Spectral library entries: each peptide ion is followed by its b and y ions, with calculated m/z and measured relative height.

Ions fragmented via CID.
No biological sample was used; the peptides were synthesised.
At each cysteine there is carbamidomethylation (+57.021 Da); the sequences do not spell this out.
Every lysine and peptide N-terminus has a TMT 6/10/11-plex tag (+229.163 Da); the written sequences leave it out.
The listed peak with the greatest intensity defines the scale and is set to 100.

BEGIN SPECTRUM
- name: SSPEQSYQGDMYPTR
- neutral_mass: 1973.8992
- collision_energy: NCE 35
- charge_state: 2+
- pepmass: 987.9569
Peak,Peak m/z,int %,Annotation
1,317.2022,5,b1
2,373.2194,7,y3
3,404.2343,13,b2
4,536.2827,6,y4
5,630.3297,17,b4
6,667.3232,100,y5
7,673.2957,1,y11 2+
8,758.3882,13,b5
9,782.3502,5,y6
10,786.3434,3,y13 2+
11,829.8594,6,y14 2+
12,839.3716,14,y7
13,845.4202,8,b6
14,967.4302,7,y8
15,1008.4836,7,b7
16,1130.4935,6,y9
17,1136.5421,11,b8
18,1193.5636,2,b9
19,1217.5255,10,y10
20,1308.5906,94,b10
21,1345.5841,14,y11
22,1439.6310,10,b11
23,1474.6267,3,y12
24,1571.6794,30,y13
25,1602.6943,22,b12
26,1658.7115,10,y14
27,1800.7948,4,b14
END SPECTRUM

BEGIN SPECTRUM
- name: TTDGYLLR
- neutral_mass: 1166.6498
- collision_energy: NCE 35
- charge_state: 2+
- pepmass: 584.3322
Peak,Peak m/z,int %,Annotation
1,175.1190,6,y1
2,288.2030,1,y2
3,331.2179,4,b1
4,401.2871,1,y3
5,432.2656,3,b2
6,547.2925,92,b3
7,564.3504,1,y4
8,604.3140,6,b4
9,621.3719,100,y5
10,736.3988,3,y6
11,767.3773,18,b5
12,837.4465,8,y7
13,880.4614,26,b6
14,993.5454,19,b7
END SPECTRUM

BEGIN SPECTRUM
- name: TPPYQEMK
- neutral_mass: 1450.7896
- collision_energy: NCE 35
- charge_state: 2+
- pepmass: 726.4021
Peak,Peak m/z,int %,Annotation
1,331.2179,17,b1
2,376.2757,4,y1
3,507.3162,8,y2
4,512.7704,4,y6 2+
5,561.2968,100,y7 2+
6,636.3588,5,y3
7,688.3867,2,b4
8,764.4174,4,y4
9,816.4453,1,b5
10,927.4807,3,y5
11,945.4879,4,b6
12,1024.5334,6,y6
13,1076.5284,2,b7
14,1121.5863,51,y7
END SPECTRUM

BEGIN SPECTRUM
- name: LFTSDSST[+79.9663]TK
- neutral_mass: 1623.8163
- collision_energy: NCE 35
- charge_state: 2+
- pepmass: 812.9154
Peak,Peak m/z,int %,Annotation
1,343.2543,16,b1
2,376.2757,39,y1
3,416.7044,1,y5 2+
4,474.2179,2,y6 2+
5,477.3234,97,y2
6,490.3227,15,b2
7,568.2577,1,y8 2+
8,591.3704,13,b3
9,641.7919,7,y9 2+
10,658.3374,5,y3
11,678.4024,7,b4
12,745.3694,27,y4
13,793.4293,100,b5
14,832.4015,33,y5
15,880.4614,8,b6
16,947.4284,3,y6
17,967.4934,5,b7
18,1034.4604,8,y7
19,1135.5082,9,y8
20,1148.5074,3,b8
21,1249.5551,19,b9
22,1282.5765,13,y9
END SPECTRUM

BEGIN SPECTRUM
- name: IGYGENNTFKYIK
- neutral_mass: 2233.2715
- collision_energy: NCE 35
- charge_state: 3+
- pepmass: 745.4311
Peak,Peak m/z,int %,Annotation
1,343.2543,28,b1
2,376.2757,59,y1
3,400.2757,17,b2
4,489.3598,37,y2
5,505.3441,31,y4 2+
6,563.3391,27,b3
7,578.8784,37,y5 2+
8,620.3605,19,b4
9,629.4022,33,y6 2+
10,652.4232,63,y3
11,686.4236,19,y7 2+
12,749.4031,20,b5
13,791.9351,57,b10 2+
14,807.9664,11,y9 2+
15,836.4772,44,y10 2+
16,863.4460,15,b6
17,873.4668,45,b11 2+
18,918.0088,37,y11 2+
19,930.0088,40,b12 2+
20,946.5195,100,y12 2+
21,977.4890,15,b7
22,1009.6810,23,y4
23,1078.5366,12,b8
24,1156.7494,11,y5
25,1225.6051,9,b9
26,1257.7971,4,y6
27,1371.8401,1,y7
END SPECTRUM

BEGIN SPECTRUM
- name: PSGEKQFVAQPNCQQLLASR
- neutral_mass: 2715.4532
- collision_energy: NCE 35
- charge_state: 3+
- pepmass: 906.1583
Peak,Peak m/z,int %,Annotation
1,333.1881,4,y3
2,414.2550,2,b2
3,446.2722,6,y4
4,471.2765,1,b3
5,479.2921,4,b5 2+
6,488.2556,1,y8 2+
7,543.3214,13,b6 2+
8,559.3562,6,y5
9,593.8035,12,y10 2+
10,600.3190,7,b4
11,616.8556,36,b7 2+
12,657.8328,2,y11 2+
13,666.3898,40,b8 2+
14,687.4148,10,y6
15,693.3513,2,y12 2+
16,701.9084,63,b9 2+
17,742.8856,2,y13 2+
18,765.9377,88,b10 2+
19,814.4641,2,b11 2+
20,815.4734,6,y7
21,816.4197,3,y14 2+
22,871.4855,20,b12 2+
23,951.5009,2,b13 2+
24,957.5770,3,b5
25,975.5040,9,y8
26,1015.5302,6,b14 2+
27,1059.0780,14,y16 2+
28,1079.5594,12,b15 2+
29,1085.6355,3,b6
30,1089.5470,8,y9
31,1123.5992,2,y17 2+
32,1136.1014,7,b16 2+
33,1152.1100,5,y18 2+
34,1186.5997,100,y10
35,1192.6434,13,b17 2+
36,1195.6260,4,y19 2+
37,1228.1620,4,b18 2+
38,1232.7040,4,b7
39,1271.6781,10,b19 2+
40,1314.6583,13,y11
41,1331.7723,6,b8
42,1385.6954,22,y12
43,1402.8094,6,b9
44,1484.7638,6,y13
45,1530.8680,10,b10
46,1631.8323,2,y14
47,1759.8909,1,y15
END SPECTRUM

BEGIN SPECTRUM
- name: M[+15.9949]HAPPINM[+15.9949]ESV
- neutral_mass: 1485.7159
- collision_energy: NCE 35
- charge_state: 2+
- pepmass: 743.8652
Peak,Peak m/z,int %,Annotation
1,377.2056,3,b1
2,446.7492,1,b6 2+
3,481.1963,2,y4
4,503.7707,9,b7 2+
5,514.2645,14,b2
6,577.2884,13,b8 2+
7,585.3016,100,b3
8,595.2392,11,y5
9,641.8097,49,b9 2+
10,682.3544,5,b4
11,685.3257,32,b10 2+
12,805.3760,5,y7
13,892.4912,26,b6
14,902.4288,95,y8
15,973.4659,9,y9
16,1006.5342,8,b7
17,1110.5248,1,y10
END SPECTRUM

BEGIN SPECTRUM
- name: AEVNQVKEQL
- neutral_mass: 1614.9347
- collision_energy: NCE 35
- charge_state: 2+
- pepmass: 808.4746
Peak,Peak m/z,int %,Annotation
1,301.2073,16,b1
2,430.2499,56,b2
3,487.2976,4,y6 2+
4,529.3184,26,b3
5,614.3767,60,b7 2+
6,643.3613,26,b4
7,678.8980,94,b8 2+
8,742.9273,100,b9 2+
9,746.4610,56,y4
10,771.4199,39,b5
11,845.5294,27,y5
12,870.4882,38,b6
13,973.5880,17,y6
14,1087.6309,48,y7
15,1186.6993,35,y8
16,1227.7461,4,b7
17,1315.7419,22,y9
18,1356.7887,4,b8
END SPECTRUM

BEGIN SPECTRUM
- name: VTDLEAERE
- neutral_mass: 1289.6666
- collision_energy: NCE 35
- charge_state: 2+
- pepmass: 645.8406
Peak,Peak m/z,int %,Annotation
1,304.1616,10,y2
2,329.2386,10,b1
3,430.2863,5,b2
4,431.2010,4,y7 2+
5,433.2041,2,y3
6,481.7249,1,y8 2+
7,504.2412,34,y4
8,545.3132,96,b3
9,572.3140,100,b8 2+
10,633.2839,10,y5
11,658.3973,9,b4
12,746.3679,86,y6
13,787.4399,43,b5
14,858.4770,18,b6
15,861.3948,5,y7
16,962.4425,24,y8
17,987.5196,24,b7
18,1143.6207,4,b8
END SPECTRUM